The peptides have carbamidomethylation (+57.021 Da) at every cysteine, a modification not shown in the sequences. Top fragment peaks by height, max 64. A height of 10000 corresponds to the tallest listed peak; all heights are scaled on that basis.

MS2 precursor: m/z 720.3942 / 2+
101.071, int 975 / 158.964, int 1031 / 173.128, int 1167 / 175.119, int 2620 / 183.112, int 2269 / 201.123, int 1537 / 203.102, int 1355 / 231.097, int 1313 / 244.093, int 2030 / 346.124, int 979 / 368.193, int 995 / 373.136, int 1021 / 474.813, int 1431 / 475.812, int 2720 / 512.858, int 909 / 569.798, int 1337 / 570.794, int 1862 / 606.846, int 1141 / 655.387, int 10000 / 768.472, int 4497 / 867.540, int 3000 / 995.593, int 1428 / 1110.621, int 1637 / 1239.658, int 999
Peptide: VTEDQVLPQAALR
Probability correct: 0.99
Modifications: none
Elemental formula: C62H106N18O21
Precursor error: -2.9 ppm
Backbone bonds with an ion: 7 of 12
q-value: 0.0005
Specificity: one end was not made by the enzyme
Residues whose order the peaks leave open: V1-T2, P8-L12
Explained peaks:
101.071, int 975 (immonium Q) / 158.964, int 1031 (unknown) / 173.128, int 1167 (a2) / 175.119, int 2620 (y1) / 183.112, int 2269 (b2-H2O) / 201.123, int 1537 (b2) / 203.102, int 1355 (int TE-CO) / 231.097, int 1313 (int TE) / 244.093, int 2030 (int DQ) / 346.124, int 979 (int TED) / 368.193, int 995 (int PQAA) / 373.136, int 1021 (int EDQ) / 474.813, int 1431 (unknown) / 475.812, int 2720 (unknown) / 512.858, int 909 (unknown) / 569.798, int 1337 (unknown) / 570.794, int 1862 (unknown) / 606.846, int 1141 (unknown) / 655.387, int 10000 (y6) / 768.472, int 4497 (y7) / 867.540, int 3000 (y8) / 995.593, int 1428 (y9) / 1110.621, int 1637 (y10) / 1239.658, int 999 (y11)

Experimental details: The sample under study is from Rattus norvegicus. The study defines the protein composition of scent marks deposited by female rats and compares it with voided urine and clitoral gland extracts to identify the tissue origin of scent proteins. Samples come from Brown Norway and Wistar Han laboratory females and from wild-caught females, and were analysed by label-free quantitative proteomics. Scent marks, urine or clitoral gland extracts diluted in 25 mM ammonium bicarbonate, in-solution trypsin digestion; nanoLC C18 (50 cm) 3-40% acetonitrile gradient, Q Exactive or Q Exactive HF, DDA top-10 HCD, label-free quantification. Experimental condition: method: nanoLC-MS/MS, data-dependent acquisition, label-free. Digestion enzyme: trypsin.